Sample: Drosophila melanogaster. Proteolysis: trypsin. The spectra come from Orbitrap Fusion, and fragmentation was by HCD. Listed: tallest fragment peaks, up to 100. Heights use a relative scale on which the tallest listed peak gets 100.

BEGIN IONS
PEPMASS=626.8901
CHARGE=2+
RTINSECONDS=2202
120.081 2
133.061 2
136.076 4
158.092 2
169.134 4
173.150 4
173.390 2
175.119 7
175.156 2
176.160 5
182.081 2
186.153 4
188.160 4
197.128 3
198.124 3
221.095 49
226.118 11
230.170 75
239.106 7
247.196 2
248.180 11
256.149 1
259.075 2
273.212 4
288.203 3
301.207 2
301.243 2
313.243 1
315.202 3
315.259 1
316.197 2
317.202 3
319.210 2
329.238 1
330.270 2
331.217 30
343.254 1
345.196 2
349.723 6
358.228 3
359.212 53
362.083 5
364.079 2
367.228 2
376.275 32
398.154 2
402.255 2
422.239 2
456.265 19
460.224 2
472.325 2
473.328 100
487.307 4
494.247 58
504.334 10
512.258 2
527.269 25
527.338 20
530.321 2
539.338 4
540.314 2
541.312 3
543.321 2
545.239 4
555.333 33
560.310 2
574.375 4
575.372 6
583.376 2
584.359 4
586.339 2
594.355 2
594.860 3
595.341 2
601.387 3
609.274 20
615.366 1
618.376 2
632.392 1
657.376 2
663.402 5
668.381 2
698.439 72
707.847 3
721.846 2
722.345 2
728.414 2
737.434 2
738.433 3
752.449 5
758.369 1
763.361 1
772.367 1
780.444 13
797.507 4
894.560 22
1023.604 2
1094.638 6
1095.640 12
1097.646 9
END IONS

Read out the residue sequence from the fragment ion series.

The precursor has m/z 626.8901 and charge 2+, which gives a neutral mass of 1251.766 Da.

y ions read from the C-terminal end; the starting point is water plus a proton (19.018):
y1 376.275: +357.257 = K(+229.16)
y2 473.328: +97.053 = P
y3 601.387: +128.059 = Q
y4 698.439: +97.052 = P
y5 797.507: +99.068 = V
y6 894.560: +97.053 = P
Spacing between the final y ion and MH+: 358.21 = E with the terminal +229.16

The b ions, taken from the N-terminus, build up from a proton (1.007):
b1 359.212: +358.205 = E with the terminal +229.16
b2 456.265: +97.053 = P
b3 555.333: +99.068 = V
b5 780.444: +225.111 = a gap consistent with P + Q
The gap from the last b ion to the whole peptide (MH+, less water) is 454.32, which corresponds to a gap consistent with K(+229.16) + P

Peptide match [TMT6plex]-EPVPQPK[TMT6plex]; calc. mass 1251.759 Da.

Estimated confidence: fairly confident
Labelled peaks: 473.328 (y2) | 230.170 (intact tag) | 698.439 (y4) | 359.212 (b1) | 555.333 (b3) | 376.275 (y1) | 331.217 (a1) | 894.560 (y6) | 527.338 (a3) | 456.265 (b2) | 780.444 (b5) | 226.118 (int PQ) | 349.723 (y4 2+) | 752.449 (a5) | 169.134 (int PV-CO) | 584.359 (y3-NH3) | 797.507 (y5) | 601.387 (y3) | 197.128 (int PV) | 198.124 (int PQ-CO) | 618.376 (precursor-NH3 2+) | 583.376 (y3-H2O) | 422.239 (int PVPQ)